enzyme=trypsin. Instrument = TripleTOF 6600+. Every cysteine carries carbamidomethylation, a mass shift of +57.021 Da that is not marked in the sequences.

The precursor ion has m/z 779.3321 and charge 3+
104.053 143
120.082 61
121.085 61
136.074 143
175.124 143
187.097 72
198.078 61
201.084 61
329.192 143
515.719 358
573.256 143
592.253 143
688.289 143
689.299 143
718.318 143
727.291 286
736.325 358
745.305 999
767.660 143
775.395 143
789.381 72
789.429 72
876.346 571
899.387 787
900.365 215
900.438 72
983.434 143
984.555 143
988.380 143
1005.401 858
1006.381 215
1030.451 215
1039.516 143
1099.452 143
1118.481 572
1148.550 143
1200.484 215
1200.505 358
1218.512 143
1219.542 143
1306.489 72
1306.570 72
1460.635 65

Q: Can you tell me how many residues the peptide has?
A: Number of residues: 21.

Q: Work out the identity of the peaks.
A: Imm-M at 104.053, Imm-Y at 136.074, y3 at 329.192, b9^2 at 515.719, y5 at 573.256, y6 at 688.289, b7-H2O at 718.318, y7-H2O at 727.291, b7 at 736.325, y7 at 745.305, y8 at 876.346, b8 at 899.387, y9-NH3 at 988.380, y9 at 1005.401, b10-H2O at 1099.452, y10 at 1118.481, b11-H2O at 1200.505, b11 at 1218.512, y11 at 1219.542, y12 at 1306.570, b13 at 1460.635

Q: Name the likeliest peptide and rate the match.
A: HPDADSLYMSTIEMGDEDGPR [99%]

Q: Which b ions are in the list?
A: b7, b8, b9, b11 and b13.

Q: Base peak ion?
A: m/z 745.305 corresponds to y7, i.e. the last 7 residues (GDEDGPR), charge 1+.

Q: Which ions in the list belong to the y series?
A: y3, y5, y6, y7, y8, y9, y10, y11 and y12.

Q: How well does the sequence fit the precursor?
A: The calculated m/z equals 779.3317; accordingly, the error equals +0.5 ppm.